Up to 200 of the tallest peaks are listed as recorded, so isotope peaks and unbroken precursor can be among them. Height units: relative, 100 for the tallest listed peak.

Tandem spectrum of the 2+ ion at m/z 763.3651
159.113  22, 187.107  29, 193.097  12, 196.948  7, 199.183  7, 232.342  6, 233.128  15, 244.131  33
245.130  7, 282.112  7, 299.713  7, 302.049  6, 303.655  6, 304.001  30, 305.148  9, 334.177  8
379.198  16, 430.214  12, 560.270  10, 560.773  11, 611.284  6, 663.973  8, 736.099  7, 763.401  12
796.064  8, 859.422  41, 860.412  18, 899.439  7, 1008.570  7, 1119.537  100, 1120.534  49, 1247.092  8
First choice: SVGYPYPQWSWR
How sure: 90%
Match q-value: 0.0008; Precursor neutral mass: 1524.716 Da; Order not fixed by the main ion series: S1-V2, P5-Y6, P7-R12
Peak assignments: 1119.537: y8, 1120.534: y8 isotope, 859.422: y6, 244.131: b3, 187.107: b2, 159.113: a2, 430.214: y6^2, 560.773: y8^2 isotope, 560.270: y8^2

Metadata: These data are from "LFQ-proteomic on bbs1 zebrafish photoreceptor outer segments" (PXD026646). Organism of origin: Danio rerio. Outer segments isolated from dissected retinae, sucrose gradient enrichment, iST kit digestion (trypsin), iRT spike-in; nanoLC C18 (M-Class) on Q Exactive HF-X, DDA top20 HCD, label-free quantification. The sample: material: photoreceptor outer segments (retina); genotype: bbs1 knockout; time: adult, 5 months; extract: sucrose gradient enriched outer segments. Proteins were cut into peptides with trypsin. Which fragmentation method? HCD.